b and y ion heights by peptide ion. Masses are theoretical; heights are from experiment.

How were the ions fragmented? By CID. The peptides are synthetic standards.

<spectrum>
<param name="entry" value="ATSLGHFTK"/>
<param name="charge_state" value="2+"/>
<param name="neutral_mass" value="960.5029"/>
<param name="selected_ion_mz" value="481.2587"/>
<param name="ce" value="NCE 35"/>
<mz>147.11 173.09 248.16 260.12 284.15 295.16 351.70 357.68 373.21 395.22 395.23 408.21 430.23 445.74 532.29 567.29 589.31 702.39 714.36 789.43 815.40 890.47</mz>
<i>3 7 4 2 3 1 1 1 1 100 100 1 1 19 5 4 27 10 4 41 6 1</i>
<annotation>"y1" "b2" "y2" "b3" "b6^2" "y5^2" "y6^2" "b7^2" "b4" "y7^2" "y3" "b8^2" "b5" "y8^2" "y4" "b6" "y5" "y6" "b7" "y7" "b8" "y8"</annotation>
</spectrum>

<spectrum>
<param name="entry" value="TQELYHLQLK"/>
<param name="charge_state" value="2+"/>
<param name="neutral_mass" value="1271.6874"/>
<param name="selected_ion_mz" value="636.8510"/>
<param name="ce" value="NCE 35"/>
<mz>230.11 260.20 319.70 359.16 386.68 388.26 401.23 443.23 457.78 472.24 501.34 507.26 522.30 563.80 586.33 638.40 772.36 801.46 885.45 914.55 1013.51 1043.59 1126.59 1171.65</mz>
<i>30 11 1 30 1 13 1 1 2 14 36 2 24 2 4 1 19 87 23 58 24 100 26 1</i>
<annotation>"b2" "y2" "y5^2" "b3" "b6^2" "y3" "y6^2" "b7^2" "y7^2" "b4" "y4" "b8^2" "y8^2" "b9^2" "y9^2" "y5" "b6" "y6" "b7" "y7" "b8" "y8" "b9" "y9"</annotation>
</spectrum>

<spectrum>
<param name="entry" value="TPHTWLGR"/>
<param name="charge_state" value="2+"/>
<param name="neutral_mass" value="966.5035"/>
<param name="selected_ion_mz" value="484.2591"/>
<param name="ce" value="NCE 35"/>
<mz>175.12 199.11 219.11 232.14 266.16 312.15 316.68 336.17 345.22 368.69 385.21 433.74 437.21 531.30 632.35 736.38 769.41 793.40 866.46</mz>
<i>1 1 1 1 1 1 1 1 1 1 100 2 1 3 4 1 2 1 1</i>
<annotation>"y1" "b2" "b4^2" "y2" "y4^2" "b5^2" "y5^2" "b3" "y3" "b6^2" "y6^2" "y7^2" "b4" "y4" "y5" "b6" "y6" "b7" "y7"</annotation>
</spectrum>

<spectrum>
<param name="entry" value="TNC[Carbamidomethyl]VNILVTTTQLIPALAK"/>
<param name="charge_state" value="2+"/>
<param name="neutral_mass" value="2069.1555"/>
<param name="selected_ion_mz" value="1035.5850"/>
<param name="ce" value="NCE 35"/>
<mz>331.23 376.13 402.27 475.20 499.32 528.33 589.24 612.41 702.32 725.49 798.49 815.41 848.02 853.55 914.48 928.04 954.60 985.06 1015.52 1055.65 1116.57 1156.69 1217.62 1255.76 1345.68 1368.85 1458.76 1481.93 1571.85 1595.97 1668.90 1695.04 1739.94 1853.02 1855.07 1924.06</mz>
<i>2 1 1 1 100 1 2 20 10 14 9 8 1 13 22 1 18 1 8 19 4 66 4 34 5 34 18 6 66 7 1 1 2 5 2 1</i>
<annotation>"y3" "b3" "y4" "b4" "y5" "y10^2" "b5" "y6" "b6" "y7" "y15^2" "b7" "y16^2" "y8" "b8" "y17^2" "y9" "y18^2" "b9" "y10" "b10" "y11" "b11" "y12" "b12" "y13" "b13" "y14" "b14" "y15" "b15" "y16" "b16" "b17" "y17" "b18"</annotation>
</spectrum>

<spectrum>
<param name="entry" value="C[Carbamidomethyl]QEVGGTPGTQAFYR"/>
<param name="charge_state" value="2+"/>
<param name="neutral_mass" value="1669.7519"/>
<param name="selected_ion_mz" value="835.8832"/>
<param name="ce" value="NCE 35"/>
<mz>289.10 338.18 418.14 470.24 485.25 517.21 520.76 556.29 574.23 577.78 627.32 631.25 684.35 691.84 732.30 785.39 829.35 842.42 886.37 939.47 987.42 1040.52 1097.54 1115.48 1154.56 1186.52 1253.63 1333.58 1382.67 1496.65</mz>
<i>6 4 16 1 5 18 1 9 4 2 1 3 5 1 28 2 1 2 1 100 1 10 17 2 69 3 14 3 9 3</i>
<annotation>"b2" "y2" "b3" "y8^2" "y3" "b4" "y9^2" "y4" "b5" "y11^2" "y12^2" "b6" "y5" "y13^2" "b7" "y6" "b8" "y7" "b9" "y8" "b10" "y9" "y10" "b11" "y11" "b12" "y12" "b13" "y13" "b14"</annotation>
</spectrum>

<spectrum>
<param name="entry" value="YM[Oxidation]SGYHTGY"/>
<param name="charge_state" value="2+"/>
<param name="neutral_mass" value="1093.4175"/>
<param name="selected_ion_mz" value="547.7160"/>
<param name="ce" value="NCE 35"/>
<mz>182.08 239.10 239.11 311.11 340.15 349.15 378.14 392.67 398.14 428.67 455.16 457.18 466.18 477.21 618.22 640.27 697.29 755.28 784.33 856.33 913.35 931.36</mz>
<i>3 4 4 28 5 1 1 1 5 5 1 10 7 7 2 3 12 9 100 4 4 6</i>
<annotation>"y1" "y2" "y4^2" "b2" "y3" "y6^2" "b6^2" "y7^2" "b3" "b7^2" "b4" "b8^2" "y8^2" "y4" "b5" "y5" "y6" "b6" "y7" "b7" "b8" "y8"</annotation>
</spectrum>

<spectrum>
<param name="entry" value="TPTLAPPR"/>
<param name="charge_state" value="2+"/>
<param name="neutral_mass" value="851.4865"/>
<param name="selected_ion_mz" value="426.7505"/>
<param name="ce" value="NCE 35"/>
<mz>175.12 199.11 220.63 272.17 277.18 300.16 327.70 369.22 376.23 413.24 440.26 484.28 553.35 581.33 654.39 678.38 751.45</mz>
<i>3 16 3 2 2 5 14 77 36 18 100 29 26 1 33 1 1</i>
<annotation>"y1" "b2" "y4^2" "y2" "y5^2" "b3" "y6^2" "y3" "y7^2" "b4" "y4" "b5" "y5" "b6" "y6" "b7" "y7"</annotation>
</spectrum>

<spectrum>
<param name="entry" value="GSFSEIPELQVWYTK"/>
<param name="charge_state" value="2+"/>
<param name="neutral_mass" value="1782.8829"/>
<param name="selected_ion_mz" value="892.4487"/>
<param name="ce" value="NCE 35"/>
<mz>248.16 292.13 379.16 411.22 469.26 508.20 582.31 597.30 621.29 638.85 696.37 703.37 718.34 746.89 820.42 824.43 847.38 863.94 937.51 960.47 1066.56 1088.53 1163.61 1187.59 1276.69 1373.67 1405.74 1492.77 1536.74 1637.78 1639.84</mz>
<i>1 1 1 4 1 4 1 7 17 1 4 1 1 1 1 5 1 1 2 3 1 2 100 5 11 5 2 1 2 1 1</i>
<annotation>"y2" "b3" "b4" "y3" "y7^2" "b5" "y9^2" "y4" "b6" "y10^2" "y5" "y11^2" "b7" "y12^2" "y13^2" "y6" "b8" "y14^2" "y7" "b9" "y8" "b10" "y9" "b11" "y10" "b12" "y11" "y12" "b13" "b14" "y13"</annotation>
</spectrum>

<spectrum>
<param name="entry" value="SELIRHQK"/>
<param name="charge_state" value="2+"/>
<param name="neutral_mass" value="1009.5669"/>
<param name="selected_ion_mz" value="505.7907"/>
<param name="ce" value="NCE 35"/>
<mz>147.11 217.08 275.17 300.18 330.17 341.21 368.71 397.75 412.23 432.74 443.25 462.27 568.33 599.35 681.42 736.41 794.50 864.47 923.54</mz>
<i>5 24 10 4 26 14 7 100 19 78 16 40 44 31 36 77 24 60 1</i>
<annotation>"y1" "b2" "y2" "b5^2" "b3" "y5^2" "b6^2" "y6^2" "y3" "b7^2" "b4" "y7^2" "y4" "b5" "y5" "b6" "y6" "b7" "y7"</annotation>
</spectrum>

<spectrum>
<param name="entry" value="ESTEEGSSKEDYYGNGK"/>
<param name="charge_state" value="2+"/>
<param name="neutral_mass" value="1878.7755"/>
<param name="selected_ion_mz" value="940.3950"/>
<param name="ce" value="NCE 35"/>
<mz>318.13 318.18 375.20 447.17 532.72 537.25 538.26 576.21 580.76 624.28 633.24 652.79 671.77 701.33 717.31 720.27 753.30 781.81 781.83 807.30 816.35 832.36 838.83 867.34 875.87 945.39 1064.44 1073.49 1160.52 1179.46 1247.55 1304.58 1342.53 1433.62 1505.59 1562.61 1562.66 1663.71 1676.66 1733.68</mz>
<i>5 5 28 4 1 1 29 5 3 3 2 24 3 87 34 5 5 24 24 7 38 44 2 15 30 13 17 18 47 87 27 100 18 24 28 8 8 2 9 5</i>
<annotation>"b3" "y3" "y4" "b4" "b10^2" "y9^2" "y5" "b5" "y10^2" "y11^2" "b6" "y12^2" "b12^2" "y6" "y13^2" "b7" "b13^2" "b14^2" "y14^2" "b8" "y7" "y15^2" "b15^2" "b16^2" "y16^2" "y8" "b10" "y9" "y10" "b11" "y11" "y12" "b12" "y13" "b13" "b14" "y14" "y15" "b15" "b16"</annotation>
</spectrum>